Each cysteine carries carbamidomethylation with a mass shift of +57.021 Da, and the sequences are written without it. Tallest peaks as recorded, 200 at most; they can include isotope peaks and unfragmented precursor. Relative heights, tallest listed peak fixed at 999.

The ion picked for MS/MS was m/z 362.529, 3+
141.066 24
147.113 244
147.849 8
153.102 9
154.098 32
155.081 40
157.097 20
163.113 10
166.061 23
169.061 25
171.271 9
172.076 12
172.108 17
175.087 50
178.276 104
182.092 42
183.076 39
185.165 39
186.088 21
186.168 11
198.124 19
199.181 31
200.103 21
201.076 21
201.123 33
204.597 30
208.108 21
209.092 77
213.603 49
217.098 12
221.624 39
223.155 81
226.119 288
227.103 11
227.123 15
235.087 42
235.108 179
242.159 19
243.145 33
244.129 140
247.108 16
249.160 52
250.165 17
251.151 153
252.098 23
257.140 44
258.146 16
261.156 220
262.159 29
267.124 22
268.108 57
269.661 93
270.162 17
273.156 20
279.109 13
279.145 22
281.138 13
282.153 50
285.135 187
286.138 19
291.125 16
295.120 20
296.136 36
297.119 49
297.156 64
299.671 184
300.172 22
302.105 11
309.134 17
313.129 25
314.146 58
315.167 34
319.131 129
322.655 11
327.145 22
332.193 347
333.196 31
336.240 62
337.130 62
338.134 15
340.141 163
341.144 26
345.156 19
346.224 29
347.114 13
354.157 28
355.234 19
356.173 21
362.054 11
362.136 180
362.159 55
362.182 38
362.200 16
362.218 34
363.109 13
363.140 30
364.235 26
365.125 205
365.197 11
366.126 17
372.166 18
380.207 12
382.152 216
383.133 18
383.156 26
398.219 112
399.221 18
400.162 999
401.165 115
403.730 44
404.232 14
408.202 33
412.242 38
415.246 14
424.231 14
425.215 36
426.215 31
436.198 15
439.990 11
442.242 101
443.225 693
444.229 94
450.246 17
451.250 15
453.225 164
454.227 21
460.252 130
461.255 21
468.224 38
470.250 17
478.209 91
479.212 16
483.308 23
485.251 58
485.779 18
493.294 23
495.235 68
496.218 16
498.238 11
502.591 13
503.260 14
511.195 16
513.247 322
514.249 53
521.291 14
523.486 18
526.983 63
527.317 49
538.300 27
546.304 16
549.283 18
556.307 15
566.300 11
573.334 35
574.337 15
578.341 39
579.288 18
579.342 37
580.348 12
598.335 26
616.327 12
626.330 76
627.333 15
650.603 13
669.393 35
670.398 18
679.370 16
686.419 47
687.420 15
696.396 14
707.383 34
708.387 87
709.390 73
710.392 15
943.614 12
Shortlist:
  DFHLIQANK (0.99)
Mods: none | Elemental formula: C49H76N14O14 | Calculated mass: 1084.5665 Da | Cleavages seen: 8 of 8 | Measured neutral mass: 1084.565 Da
Matched peaks:
147.113 → y(1)
172.108 → int. QA-CO
186.088 → int. AN
200.103 → int. QA
223.155 → int. HL-CO
235.108 → a(2)
243.145 → y(2)-H2O
244.129 → y(2)-NH3
251.151 → int. HL
257.140 → int. FH-CO
258.146 → int. FH-CO+i
261.156 → y(2)
262.159 → y(2)+i
285.135 → int. FH
286.138 → int. FH+i
314.146 → int. QAN
315.167 → y(3)-NH3
332.193 → y(3)
333.196 → y(3)+i
355.234 → int. LIQ
364.235 → int. HLI
372.166 → a(3)
382.152 → b(3)-H2O
383.156 → b(3)-H2O+i
398.219 → int. FHL
399.221 → int. FHL+i
400.162 → b(3)
401.165 → b(3)+i
403.730 → y(7)-NH3(2+)
404.232 → y(7)-NH3(2+)+i
412.242 → y(7)(2+)
442.242 → y(4)-H2O
443.225 → y(4)-NH3
444.229 → y(4)-NH3+i
460.252 → y(4)
461.255 → y(4)+i
485.251 → a(4)
485.779 → y(8)(2+)
495.235 → b(4)-H2O
513.247 → b(4)
514.249 → b(4)+i
556.307 → y(5)-NH3
573.334 → y(5)
574.337 → y(5)+i
598.335 → a(5)
626.330 → b(5)
627.333 → b(5)+i
669.393 → y(6)-NH3
670.398 → y(6)-NH3+i
686.419 → y(6)
687.420 → y(6)+i

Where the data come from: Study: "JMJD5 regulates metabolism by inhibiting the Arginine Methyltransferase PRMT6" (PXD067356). The study covers Homo sapiens and Mus musculus. Sample details: genotype: JMJD5 wild type. The proteins had been digested by trypsin. The peptide ions were fragmented by HCD; the mass spectrometer was Orbitrap Fusion Lumos.